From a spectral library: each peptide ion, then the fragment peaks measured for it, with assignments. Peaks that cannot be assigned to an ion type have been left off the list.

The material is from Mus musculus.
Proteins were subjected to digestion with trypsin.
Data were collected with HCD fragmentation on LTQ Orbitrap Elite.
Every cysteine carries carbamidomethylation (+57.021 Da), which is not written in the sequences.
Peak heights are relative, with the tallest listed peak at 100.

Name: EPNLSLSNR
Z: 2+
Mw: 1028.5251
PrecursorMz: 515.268
peak_list:
- [175.119, 39, "y1"]
- [209.092, 12, "b2-18"]
- [323.135, 88, "b3-18"]
- [376.194, 34, "y3"]
- [489.279, 33, "y4"]
- [576.311, 100, "y5"]
- [689.393, 18, "y6"]
- [803.437, 17, "y7"]
Estimated probability: 99%

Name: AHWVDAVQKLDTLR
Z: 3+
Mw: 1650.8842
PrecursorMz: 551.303
peak_list:
- [159.092, 61, "imm. W"]
- [175.119, 34, "y1"]
- [181.108, 24, "a2"]
- [209.104, 100, "b2"]
- [395.185, 26, "b3"]
- [428.752, 14, "y7-17^2"]
- [504.281, 25, "y4"]
- [522.313, 16, "y9^2"]
- [527.626, 31, "y13^3"]
- [579.830, 19, "y10^2"]
- [609.284, 15, "b5"]
- [617.366, 52, "y5"]
- [629.363, 32, "y11^2"]
- [680.321, 25, "b6"]
- [713.889, 18, "y12-17^2"]
- [722.407, 85, "y12^2"]
- [745.458, 34, "y6"]
- [779.392, 17, "b7"]
- [873.518, 27, "y7"]
Estimated probability: 99%

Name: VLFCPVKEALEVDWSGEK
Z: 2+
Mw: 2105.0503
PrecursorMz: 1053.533
peak_list:
- [120.080, 44, "imm. F"]
- [129.102, 91, "y1-18"]
- [133.042, 18, "imm. C(cam)"]
- [147.112, 30, "y1"]
- [159.091, 41, "imm. W"]
- [185.164, 51, "a2"]
- [213.159, 100, "b2"]
- [258.144, 19, "y2-18"]
- [308.105, 27, "FC internal"]
- [325.220, 40, "PVK internal"]
- [333.177, 55, "y3"]
- [357.159, 20, "CPV internal"]
- [360.228, 57, "b3"]
- [420.207, 58, "y4"]
- [520.253, 33, "b4"]
- [606.287, 82, "y5"]
- [721.306, 43, "y6"]
- [793.897, 34, "y14^2"]
- [820.382, 41, "y7"]
- [865.415, 27, "y15-17^2"]
- [873.916, 49, "y15^2"]
- [874.419, 71, "y15^2+i"]
- [947.460, 30, "y16^2"]
- [1044.524, 41, "precursor-18^2"]
- [1045.013, 47, "precursor-17^2"]
- [1062.512, 24, "y9"]
- [1133.548, 41, "y10"]
- [1262.584, 37, "y11"]
- [1286.657, 34, "b11"]
- [1390.663, 36, "y12"]
- [1500.759, 31, "b13"]
- [1586.790, 76, "y14"]
Estimated probability: 99%